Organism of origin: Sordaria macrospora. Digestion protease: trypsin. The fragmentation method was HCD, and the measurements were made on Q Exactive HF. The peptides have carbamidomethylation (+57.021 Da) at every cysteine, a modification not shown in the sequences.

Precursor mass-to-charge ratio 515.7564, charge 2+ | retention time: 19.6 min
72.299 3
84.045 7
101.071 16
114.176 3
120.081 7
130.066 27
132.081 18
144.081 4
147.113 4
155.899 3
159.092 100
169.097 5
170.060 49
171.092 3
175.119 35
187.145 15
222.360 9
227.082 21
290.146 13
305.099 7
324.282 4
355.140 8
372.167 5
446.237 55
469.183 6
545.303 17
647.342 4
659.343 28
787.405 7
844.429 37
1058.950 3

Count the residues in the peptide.
9 amino acid residues.

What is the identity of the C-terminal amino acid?
R, arginine.

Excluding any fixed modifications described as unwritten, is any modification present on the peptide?
Modifications to report: none.

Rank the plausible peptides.
  WGQNVGVDR (prob. 99%)

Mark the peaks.
y(1) 175.119 | y(2) 290.146 | y(4) 446.237 | y(5) 545.303 | y(6) 659.343 | y(7) 787.405 | y(8) 844.429 | b(3) 372.167 | b(3)-NH3 355.140 | b(4)-NH3 469.183 | imm(Q-NH3) 84.045 | imm(Q) 101.071 | imm(W) 159.092

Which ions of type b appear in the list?
b3.

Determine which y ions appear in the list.
y1, y2, y4, y5, y6, y7 and y8.

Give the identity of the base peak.
Identity of m/z 159.092: imm(W) - the immonium ion of tryptophan.